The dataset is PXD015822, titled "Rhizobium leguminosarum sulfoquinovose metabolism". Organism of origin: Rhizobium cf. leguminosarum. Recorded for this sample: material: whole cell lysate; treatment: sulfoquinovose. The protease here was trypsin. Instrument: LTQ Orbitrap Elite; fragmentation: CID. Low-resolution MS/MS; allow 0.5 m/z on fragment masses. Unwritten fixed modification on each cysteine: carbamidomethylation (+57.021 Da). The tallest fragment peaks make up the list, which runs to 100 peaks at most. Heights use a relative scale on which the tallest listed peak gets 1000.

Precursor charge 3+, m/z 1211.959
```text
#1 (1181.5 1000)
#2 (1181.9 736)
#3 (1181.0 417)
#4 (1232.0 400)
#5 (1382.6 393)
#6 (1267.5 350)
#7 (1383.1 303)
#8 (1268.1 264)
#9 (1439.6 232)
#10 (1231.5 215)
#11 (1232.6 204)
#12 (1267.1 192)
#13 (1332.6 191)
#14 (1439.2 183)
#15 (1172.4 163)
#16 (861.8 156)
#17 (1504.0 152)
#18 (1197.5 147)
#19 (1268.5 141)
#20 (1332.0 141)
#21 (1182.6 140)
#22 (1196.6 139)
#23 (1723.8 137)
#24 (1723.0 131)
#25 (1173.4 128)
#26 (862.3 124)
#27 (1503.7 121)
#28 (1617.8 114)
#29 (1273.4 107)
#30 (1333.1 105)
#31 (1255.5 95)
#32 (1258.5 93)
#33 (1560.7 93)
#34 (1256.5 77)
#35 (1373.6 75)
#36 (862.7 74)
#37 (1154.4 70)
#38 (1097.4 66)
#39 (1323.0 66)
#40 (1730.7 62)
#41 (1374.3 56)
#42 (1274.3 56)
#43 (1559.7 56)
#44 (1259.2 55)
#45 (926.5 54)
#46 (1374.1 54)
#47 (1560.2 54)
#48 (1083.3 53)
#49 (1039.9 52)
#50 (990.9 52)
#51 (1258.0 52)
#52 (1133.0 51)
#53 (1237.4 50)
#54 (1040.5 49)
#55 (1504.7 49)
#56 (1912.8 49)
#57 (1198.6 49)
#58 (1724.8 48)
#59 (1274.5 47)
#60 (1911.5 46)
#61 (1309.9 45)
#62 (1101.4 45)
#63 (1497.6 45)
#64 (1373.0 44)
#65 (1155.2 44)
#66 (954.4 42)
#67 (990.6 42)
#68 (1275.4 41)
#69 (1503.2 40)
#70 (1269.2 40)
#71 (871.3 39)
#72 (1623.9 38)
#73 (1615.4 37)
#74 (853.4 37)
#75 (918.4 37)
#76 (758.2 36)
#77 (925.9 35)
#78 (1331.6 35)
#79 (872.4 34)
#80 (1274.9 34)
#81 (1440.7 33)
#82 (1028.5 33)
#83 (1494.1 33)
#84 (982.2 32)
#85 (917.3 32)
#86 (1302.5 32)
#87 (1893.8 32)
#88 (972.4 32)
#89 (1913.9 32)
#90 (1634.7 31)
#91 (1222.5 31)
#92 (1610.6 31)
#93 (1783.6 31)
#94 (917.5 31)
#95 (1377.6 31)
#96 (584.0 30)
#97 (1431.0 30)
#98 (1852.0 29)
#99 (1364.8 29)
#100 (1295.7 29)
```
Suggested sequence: ATDLDLEITEATPANVEQPGATTVPAHLLYDIVR [99%]
Formula: C160H257N41O55
Calculated mass: 3632.8574 Da
Precursor neutral mass: 3632.855 Da
Stretches of unproven order: A1-L4, D5-L6, P13-V16, E17-Q18, P19-A21, H27-R34
Assigned peaks: 853.4 b8-H2O; 861.8 y16^2; 871.3 b8; 972.4 b9; 990.6 y18^2; 1028.5 y8; 1101.4 b10; 1172.4 b11; 1173.4 b11 isotope; 1181.5 y22^2; 1196.6 y10; 1232.0 y23^2; 1255.5 b12-H2O; 1256.5 b12-H2O isotope; 1267.5 y24^2; 1268.1 b25^2; 1273.4 b12; 1274.3 b12 isotope; 1295.7 y11; 1332.0 y25^2; 1382.6 y26^2; 1439.2 y27^2; 1497.6 y13; 1503.7 y28^2; 1617.8 y30^2; 1723.0 y16; 1723.8 y16 isotope